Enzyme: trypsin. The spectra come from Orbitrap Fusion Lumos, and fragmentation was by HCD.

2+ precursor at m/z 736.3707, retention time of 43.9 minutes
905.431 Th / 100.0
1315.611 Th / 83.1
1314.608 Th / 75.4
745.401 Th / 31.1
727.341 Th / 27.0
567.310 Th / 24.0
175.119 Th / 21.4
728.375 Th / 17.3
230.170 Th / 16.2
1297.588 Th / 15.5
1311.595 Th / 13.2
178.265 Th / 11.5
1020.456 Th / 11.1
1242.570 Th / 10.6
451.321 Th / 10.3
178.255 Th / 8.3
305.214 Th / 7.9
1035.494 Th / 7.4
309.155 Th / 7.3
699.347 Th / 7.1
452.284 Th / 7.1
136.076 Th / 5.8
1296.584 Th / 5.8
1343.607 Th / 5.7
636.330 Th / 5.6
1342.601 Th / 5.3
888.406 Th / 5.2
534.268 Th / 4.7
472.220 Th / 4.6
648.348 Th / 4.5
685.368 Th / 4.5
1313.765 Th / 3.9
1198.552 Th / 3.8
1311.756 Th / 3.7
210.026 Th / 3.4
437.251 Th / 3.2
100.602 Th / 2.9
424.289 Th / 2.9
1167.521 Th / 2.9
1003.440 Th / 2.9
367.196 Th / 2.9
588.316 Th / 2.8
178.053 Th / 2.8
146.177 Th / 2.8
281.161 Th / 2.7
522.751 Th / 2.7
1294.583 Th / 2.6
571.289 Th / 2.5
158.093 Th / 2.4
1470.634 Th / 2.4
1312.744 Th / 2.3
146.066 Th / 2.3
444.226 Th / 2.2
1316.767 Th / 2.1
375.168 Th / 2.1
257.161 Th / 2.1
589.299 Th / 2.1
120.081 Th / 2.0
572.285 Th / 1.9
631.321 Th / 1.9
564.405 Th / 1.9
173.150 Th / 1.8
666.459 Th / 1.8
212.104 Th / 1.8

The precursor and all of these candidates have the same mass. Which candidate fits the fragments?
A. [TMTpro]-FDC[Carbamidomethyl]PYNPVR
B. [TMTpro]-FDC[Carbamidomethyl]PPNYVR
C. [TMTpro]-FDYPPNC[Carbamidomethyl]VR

(B)
The b and y ions that match come to 9 for A, 11 for B and 6 for C.

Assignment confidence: 99%
Fragment annotation: 120.081 [imm F]; 136.076 [imm Y]; 158.093 [y_1-NH3]; 175.119 [y_1]; 212.104 [internal PN]; 257.161 [y_2-NH3]; 305.214 [intact tag]; 309.155 [internal PPN]; 375.168 [internal PNY]; 424.289 [a_1]; 437.251 [y_3]; 452.284 [b_1]; 472.220 [internal PPNY]; 534.268 [y_4-NH3]; 567.310 [b_2]; 571.289 [internal PPNYV]; 631.321 [y_5-NH3]; 648.348 [y_5]; 699.347 [a_3]; 727.341 [b_3]; 728.375 [y_6-NH3]; 745.401 [y_6]; 888.406 [y_7-NH3]; 905.431 [y_7]; 1003.440 [y_8-NH3]; 1020.456 [y_8]; 1035.494 [b_6]; 1198.552 [b_7]